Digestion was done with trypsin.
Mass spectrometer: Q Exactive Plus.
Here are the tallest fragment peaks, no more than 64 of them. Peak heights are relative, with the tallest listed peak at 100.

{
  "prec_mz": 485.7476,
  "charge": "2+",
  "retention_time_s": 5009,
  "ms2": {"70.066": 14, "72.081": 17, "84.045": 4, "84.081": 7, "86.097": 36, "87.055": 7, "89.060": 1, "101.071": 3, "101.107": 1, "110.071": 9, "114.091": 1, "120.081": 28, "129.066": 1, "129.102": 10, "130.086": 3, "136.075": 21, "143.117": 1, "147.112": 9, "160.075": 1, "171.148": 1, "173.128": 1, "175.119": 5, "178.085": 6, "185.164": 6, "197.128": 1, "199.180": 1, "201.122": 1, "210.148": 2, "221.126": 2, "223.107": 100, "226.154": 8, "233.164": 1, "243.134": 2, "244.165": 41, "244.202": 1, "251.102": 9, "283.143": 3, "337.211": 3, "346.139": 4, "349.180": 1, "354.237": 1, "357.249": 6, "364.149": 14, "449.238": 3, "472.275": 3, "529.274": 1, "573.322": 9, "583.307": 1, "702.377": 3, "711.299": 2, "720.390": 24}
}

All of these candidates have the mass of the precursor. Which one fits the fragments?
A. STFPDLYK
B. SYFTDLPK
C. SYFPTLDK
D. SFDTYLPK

B, namely SYFTDLPK.

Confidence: 99%
Ions assigned:
70.066	immonium P
84.081	immonium K-NH3
86.097	immonium L/I
101.107	immonium K
120.081	immonium F
129.102	y1-H2O
130.086	y1-NH3
136.075	immonium Y
147.112	y1
223.107	a2
226.154	y2-H2O
244.165	y2
251.102	b2
346.139	int(FTD-H2O)
357.249	y3
364.149	int(FTD)
472.275	y4
573.322	y5
702.377	y6-H2O
720.390	y6